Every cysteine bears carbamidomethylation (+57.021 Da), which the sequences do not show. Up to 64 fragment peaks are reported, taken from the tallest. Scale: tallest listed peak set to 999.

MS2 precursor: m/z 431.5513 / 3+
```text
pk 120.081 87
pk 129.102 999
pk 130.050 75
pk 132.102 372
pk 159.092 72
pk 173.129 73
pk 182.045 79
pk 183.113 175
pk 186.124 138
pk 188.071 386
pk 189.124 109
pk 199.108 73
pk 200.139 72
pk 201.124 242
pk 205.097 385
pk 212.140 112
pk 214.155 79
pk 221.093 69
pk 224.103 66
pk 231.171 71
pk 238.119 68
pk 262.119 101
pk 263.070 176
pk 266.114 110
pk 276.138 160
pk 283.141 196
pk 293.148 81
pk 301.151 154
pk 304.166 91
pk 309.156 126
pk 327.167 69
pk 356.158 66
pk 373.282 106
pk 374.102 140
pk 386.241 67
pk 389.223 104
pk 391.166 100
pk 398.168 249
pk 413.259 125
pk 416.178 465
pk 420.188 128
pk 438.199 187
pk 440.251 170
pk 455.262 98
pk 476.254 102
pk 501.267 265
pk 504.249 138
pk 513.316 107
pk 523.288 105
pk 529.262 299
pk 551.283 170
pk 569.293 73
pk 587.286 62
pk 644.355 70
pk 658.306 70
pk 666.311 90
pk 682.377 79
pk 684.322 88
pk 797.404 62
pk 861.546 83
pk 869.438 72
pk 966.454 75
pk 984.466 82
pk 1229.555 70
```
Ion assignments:
- y1, 132.102
- y3, 373.282
- b3, 301.151
- b4, 416.178
- b5, 529.262
- b6, 658.306
- b3-H2O, 283.141
- b4-H2O, 398.168
- b9-CH4SO, 984.466
- a5, 501.267
- internal-M[Oxidation]KI, 389.223
- internal-DM[Oxidation]K, 391.166
- internal-DM[Oxidation]KI, 504.249
Putative peptide: DGKDLEDM[Oxidation]KIL, 0.99
Modifications: oxidation on M8 | Monoisotopic mass: 1291.6330 Da | Error: -0.7 ppm | Share of listed intensity explained: 28% | Bond coverage: 6 of 10 | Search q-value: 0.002 | Organism: Caenorhabditis elegans | Order not shown by the fragments: D1-K3, D7-M8, K9-I10

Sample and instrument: The analysed material came from Caenorhabditis elegans. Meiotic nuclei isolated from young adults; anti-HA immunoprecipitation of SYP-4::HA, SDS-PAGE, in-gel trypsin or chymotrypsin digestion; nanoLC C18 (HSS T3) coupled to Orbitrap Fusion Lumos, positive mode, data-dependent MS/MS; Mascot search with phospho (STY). The proteins underwent chymotrypsin digestion.